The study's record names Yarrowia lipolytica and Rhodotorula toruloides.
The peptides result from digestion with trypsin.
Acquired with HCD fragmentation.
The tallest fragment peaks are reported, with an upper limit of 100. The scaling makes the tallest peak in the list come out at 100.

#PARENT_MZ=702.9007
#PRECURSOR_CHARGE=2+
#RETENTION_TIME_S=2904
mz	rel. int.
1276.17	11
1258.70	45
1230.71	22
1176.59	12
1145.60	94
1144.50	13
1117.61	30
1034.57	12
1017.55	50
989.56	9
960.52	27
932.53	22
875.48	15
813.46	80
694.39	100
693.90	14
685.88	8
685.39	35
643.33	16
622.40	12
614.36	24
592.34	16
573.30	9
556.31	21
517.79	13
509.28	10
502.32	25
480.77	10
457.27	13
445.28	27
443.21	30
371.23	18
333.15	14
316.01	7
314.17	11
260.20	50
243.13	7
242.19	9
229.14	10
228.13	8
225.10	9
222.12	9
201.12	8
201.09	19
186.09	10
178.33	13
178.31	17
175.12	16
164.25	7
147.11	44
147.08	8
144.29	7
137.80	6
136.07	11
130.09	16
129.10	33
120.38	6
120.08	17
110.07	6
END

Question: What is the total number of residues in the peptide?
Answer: Peptide length = 13 residues.

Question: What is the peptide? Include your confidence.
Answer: RGISTVAQFGQLK, confident

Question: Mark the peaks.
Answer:
precursor-NH3++ 694.39
b11 1145.60
b8 813.46
y2 260.20
b10 1017.55
b12 1258.70
y1 147.11
b7 685.39
y1-H2O 129.10
a11 1117.61
y4 445.28
b9 960.52
b6 614.36
y12-H2O 1230.71
a9 932.53
y3-NH3 371.23
imm F 120.08
y5 592.34
y1-NH3 130.09
precursor-H2O++ 693.90
int(QFG) 333.15
b9++ 480.77
b10++ 509.28
int(GQ) 186.09
y2-H2O 242.19
b11++ 573.30

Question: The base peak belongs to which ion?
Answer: m/z 694.39 = precursor-NH3++; the whole peptide after loss of ammonia.

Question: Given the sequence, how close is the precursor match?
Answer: Since the calculated m/z is 702.9015, the error works out to -1.2 ppm.

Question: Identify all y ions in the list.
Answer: y1, y2, y4 and y5.

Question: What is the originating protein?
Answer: RHTO0S08e02718g1_1 (RHTO0S_08e02718g, A0A061B9F0, Rhodotorula toruloides), residues 397 to 409 (not unique: other genes encoding it, 1).